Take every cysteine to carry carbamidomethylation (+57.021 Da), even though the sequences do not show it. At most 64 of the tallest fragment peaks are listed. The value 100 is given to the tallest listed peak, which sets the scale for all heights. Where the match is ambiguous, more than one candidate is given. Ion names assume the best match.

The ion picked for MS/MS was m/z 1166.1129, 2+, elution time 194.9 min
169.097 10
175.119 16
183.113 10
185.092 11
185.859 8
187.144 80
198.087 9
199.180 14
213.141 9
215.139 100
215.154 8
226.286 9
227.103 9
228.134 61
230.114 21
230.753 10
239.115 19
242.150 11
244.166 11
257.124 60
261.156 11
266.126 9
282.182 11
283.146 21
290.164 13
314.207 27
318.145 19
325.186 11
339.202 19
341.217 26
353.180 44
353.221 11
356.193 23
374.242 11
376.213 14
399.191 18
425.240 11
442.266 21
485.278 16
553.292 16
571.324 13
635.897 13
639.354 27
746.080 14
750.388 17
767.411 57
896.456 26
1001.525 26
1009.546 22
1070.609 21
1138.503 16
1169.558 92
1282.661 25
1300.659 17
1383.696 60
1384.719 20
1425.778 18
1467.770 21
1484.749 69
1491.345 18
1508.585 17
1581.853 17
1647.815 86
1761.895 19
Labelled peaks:
261.16: y2 +NK
374.24: y3 +L
639.35: y5 +HQ
767.41: y6 +Q
896.46: y7 +E
1009.55: y8 +I
1169.56: y9 +C
1282.66: y10 +L
1383.70: y11 +T
1484.75: y12 +T
1647.82: y13 +Y
215.14: b2 +TL
314.21: b3 +V
442.27: b4 +Q
485.28: y4-NH3
750.39: y6-NH3
425.24: b4-NH3
553.29: b5-NH3
187.14: a2
228.13: int. VQ
242.15: int. QL
257.12: int. QQ
266.13: int. QH
341.22: int. LVQ
356.19: int. VQQ
Best hit: TLVQQLYTTLCIEQHQLNK isolated at M+1
Confidence in the match: 0.90
Modifications: only the fixed ones
Calculated monoisotopic mass: 2329.2100 Da
Share of listed intensity explained: 61%
Backbone bonds with an ion: 14 of 18
Protein match: Calcium uniporter protein, mitochondrial (MCU, Q8NE86)
Residues: 181-199
Residues whose order the peaks leave open: T1-L2, Q5-L6, H15-Q16, N18-K19

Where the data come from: The sample derives from Homo sapiens. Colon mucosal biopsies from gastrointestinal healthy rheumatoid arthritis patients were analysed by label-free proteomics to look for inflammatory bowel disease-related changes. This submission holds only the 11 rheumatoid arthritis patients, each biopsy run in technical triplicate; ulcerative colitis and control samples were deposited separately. Sample details: material: colon mucosa biopsy; clinical group: rheumatoid arthritis, gastrointestinal healthy; method: label-free LC-MS/MS, Q Exactive Plus, positive DDA. Proteolysis was carried out with trypsin. For these spectra the fragmentation method was HCD.